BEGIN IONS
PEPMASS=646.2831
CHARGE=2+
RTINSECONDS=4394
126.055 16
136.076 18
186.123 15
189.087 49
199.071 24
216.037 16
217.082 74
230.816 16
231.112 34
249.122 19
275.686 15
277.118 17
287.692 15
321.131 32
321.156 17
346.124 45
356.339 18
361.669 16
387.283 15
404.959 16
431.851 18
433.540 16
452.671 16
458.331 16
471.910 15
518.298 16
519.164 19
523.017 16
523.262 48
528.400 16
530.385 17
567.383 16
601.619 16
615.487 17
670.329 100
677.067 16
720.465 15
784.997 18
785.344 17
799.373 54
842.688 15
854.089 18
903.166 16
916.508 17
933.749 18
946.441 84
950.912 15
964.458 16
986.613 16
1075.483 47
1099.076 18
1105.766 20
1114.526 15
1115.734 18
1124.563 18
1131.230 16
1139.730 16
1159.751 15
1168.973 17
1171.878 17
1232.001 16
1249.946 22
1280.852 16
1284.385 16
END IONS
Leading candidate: SEEFEFGQYR (99%)
PTMs: none
Precursor error: -0.0 ppm
Bonds covered: 5 of 9
Source protein: Uncharacterized protein (CHLRE_17g714900v5, A0A2K3CPW1)
Residues: 92-101
Organism: Chlamydomonas reinhardtii
Observed mass: 1290.552 Da
Peaks accounted for:
- imm. Y, 136.076
- a2, 189.087
- b2-H2O, 199.071
- b2, 217.082
- y2-NH3, 321.156
- b3, 346.124
- y4, 523.262
- y5, 670.329
- y6, 799.373
- y7, 946.441
- y8, 1075.483

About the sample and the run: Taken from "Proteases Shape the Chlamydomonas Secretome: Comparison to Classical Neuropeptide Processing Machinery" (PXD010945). The sample derives from Chlamydomonas reinhardtii. Soluble secretome of mating Chlamydomonas reinhardtii gametes (plus and minus mixed) was analysed to find proteases and cleaved extracellular matrix proteins such as pherophorins. Proteins were fractionated by SDS-PAGE gel slices and identified by LC-MS/MS. Runs are replicate secretome preparations without a comparison between conditions. The sample: material: soluble secretome of mating gametes; extract: SDS-PAGE gel slice, tryptic digest. Proteins were digested with trypsin. Instrument | Orbitrap Fusion.